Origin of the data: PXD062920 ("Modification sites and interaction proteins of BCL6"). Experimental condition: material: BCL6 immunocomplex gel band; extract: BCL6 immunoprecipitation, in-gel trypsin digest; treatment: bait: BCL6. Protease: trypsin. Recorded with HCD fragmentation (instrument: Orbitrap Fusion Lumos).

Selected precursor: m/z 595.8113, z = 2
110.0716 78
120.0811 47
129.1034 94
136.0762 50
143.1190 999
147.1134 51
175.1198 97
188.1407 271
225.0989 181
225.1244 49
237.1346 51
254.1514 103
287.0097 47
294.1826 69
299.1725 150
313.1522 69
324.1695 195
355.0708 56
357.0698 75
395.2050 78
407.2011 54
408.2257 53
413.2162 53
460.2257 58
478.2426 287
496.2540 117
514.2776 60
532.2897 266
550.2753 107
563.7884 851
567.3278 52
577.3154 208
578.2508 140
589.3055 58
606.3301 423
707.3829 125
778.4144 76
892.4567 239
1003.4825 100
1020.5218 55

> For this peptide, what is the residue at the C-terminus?
Residue: lysine (K).

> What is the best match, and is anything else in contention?
[Carbamidomethyl]-LQNATPTNFK
Estimated confidence: good, 90%

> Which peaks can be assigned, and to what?
147.1134 = y1; 294.1826 = y2; 408.2257 = y3; 606.3301 = y5; 778.4144 = y7; 892.4567 = y8; 1020.5218 = y9; 299.1725 = b2; 413.2162 = b3; 129.1034 = y1-H2O; 589.3055 = y5-NH3; 1003.4825 = y9-NH3; 395.2050 = b3-H2O; 143.1190 = a1; 313.1522 = internal-PTN; 120.0811 = immonium F

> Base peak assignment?
Identity of m/z 143.1190: a1 - the first residue (L), charge 1+, minus CO.

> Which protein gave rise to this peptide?
Testis-expressed protein 10 (TEX10, Q9NXF1), residues 25 to 34.

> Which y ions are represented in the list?
y1, y2, y3, y5, y7, y8 and y9.

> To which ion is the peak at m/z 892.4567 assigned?
The identity of the m/z 892.4567 peak is y8: the last 8 residues (NATPTNFK), charge 1+.